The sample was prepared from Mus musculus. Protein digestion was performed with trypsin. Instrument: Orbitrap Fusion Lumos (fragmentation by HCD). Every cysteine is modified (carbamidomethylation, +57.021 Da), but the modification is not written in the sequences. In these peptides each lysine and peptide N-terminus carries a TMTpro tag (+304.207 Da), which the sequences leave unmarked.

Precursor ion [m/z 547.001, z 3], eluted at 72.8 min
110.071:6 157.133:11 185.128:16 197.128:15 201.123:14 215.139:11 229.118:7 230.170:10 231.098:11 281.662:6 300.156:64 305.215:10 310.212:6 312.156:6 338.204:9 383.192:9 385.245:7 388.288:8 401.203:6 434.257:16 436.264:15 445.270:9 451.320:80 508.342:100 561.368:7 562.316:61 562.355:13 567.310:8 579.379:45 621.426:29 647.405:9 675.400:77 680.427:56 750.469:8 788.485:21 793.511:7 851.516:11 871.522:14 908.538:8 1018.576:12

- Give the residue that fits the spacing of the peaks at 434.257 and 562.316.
  The interval measures 128.059 and matches glutamine (Q), residue mass 128.059.

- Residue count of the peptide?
  Residue count: 9.

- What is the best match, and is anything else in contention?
  EQLLTELGK 99%

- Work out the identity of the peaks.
  197.128 is internal LT-H2O, 215.139 is internal LT, 231.098 is internal TE, 300.156 is internal ELG, 305.215 is tag ion, 401.203 is internal TELG, 434.257 is b1, 451.320 is y1, 508.342 is y2, 562.316 is b2, 621.426 is y3, 647.405 is a3, 675.400 is b3, 750.469 is y4, 788.485 is b4, 851.516 is y5, 871.522 is b5-H2O, 1018.576 is b6

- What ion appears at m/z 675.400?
  m/z 675.400 is assigned as b3, that is, the first 3 residues (EQL), charge 1+.

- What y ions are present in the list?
  y1, y2, y3, y4 and y5.

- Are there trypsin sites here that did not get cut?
  Zero.

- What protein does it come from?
  Spectrin alpha chain, erythrocytic 1 (Spta1, P08032), residues 1485 to 1493.